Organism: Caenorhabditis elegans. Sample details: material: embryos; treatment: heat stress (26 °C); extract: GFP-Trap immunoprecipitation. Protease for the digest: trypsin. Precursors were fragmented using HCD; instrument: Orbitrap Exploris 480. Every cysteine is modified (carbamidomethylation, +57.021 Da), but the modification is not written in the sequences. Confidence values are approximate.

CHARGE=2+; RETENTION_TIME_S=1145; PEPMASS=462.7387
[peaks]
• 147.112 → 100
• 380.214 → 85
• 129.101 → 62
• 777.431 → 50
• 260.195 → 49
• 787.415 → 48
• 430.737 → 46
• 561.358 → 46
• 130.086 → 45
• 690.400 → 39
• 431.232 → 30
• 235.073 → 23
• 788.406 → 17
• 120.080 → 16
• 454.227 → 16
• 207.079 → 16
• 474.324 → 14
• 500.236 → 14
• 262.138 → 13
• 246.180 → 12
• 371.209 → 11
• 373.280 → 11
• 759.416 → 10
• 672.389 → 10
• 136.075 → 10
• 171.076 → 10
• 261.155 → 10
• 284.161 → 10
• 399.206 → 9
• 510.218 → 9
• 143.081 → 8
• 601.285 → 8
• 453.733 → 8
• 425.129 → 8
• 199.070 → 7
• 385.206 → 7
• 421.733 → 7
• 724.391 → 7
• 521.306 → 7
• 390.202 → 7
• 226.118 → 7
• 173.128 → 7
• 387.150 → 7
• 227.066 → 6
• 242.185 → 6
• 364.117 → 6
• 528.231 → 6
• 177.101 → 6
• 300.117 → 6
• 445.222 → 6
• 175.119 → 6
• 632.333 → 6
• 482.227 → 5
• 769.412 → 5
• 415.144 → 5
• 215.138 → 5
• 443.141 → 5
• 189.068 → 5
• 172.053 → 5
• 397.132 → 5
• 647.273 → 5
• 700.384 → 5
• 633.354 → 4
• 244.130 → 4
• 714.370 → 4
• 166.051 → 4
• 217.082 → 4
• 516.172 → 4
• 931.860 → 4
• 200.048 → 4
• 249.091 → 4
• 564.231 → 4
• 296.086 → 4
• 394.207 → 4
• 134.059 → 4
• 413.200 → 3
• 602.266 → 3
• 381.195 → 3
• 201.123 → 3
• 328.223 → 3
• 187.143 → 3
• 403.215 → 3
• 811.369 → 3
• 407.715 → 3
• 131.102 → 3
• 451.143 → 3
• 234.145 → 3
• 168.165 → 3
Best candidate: M[+15.9949]SESTLLK
Confidence in the match: high, 99%
Modifications: oxidation on M1; Chemical formula: C38H69N9O15S; Theoretical neutral mass: 923.4634 Da; Mass error: -0.6 ppm; From protein: Allophagy receptor allo-1 (allo-1, Q9U389); Location: 163-170; Protein's organism: Caenorhabditis elegans; Order taken from the database: none
Interpreted peaks:
- y1-H2O, 129.101
- y1-NH3, 130.086
- y1, 147.112
- b2-CH4SO, 171.076
- TL-CO internal, 187.143
- SE-H2O internal, 199.070
- a2, 207.079
- TL internal, 215.138
- SE internal, 217.082
- b2, 235.073
- y2-H2O, 242.185
- y2, 260.195
- b3-CH4SO, 300.117
- TLL internal, 328.223
- b3, 364.117
- y3, 373.280
- y7-H2O 2+, 380.214
- b4-CH4SO, 387.150
- parent-CH4SO 2+, 430.737
- b4, 451.143
- parent-H2O 2+, 453.733
- parent-NH3 2+, 454.227
- y4, 474.324
- y5, 561.358
- b6-H2O, 647.273
- y6-H2O, 672.389
- y6, 690.400
- y7-H2O, 759.416
- y7, 777.431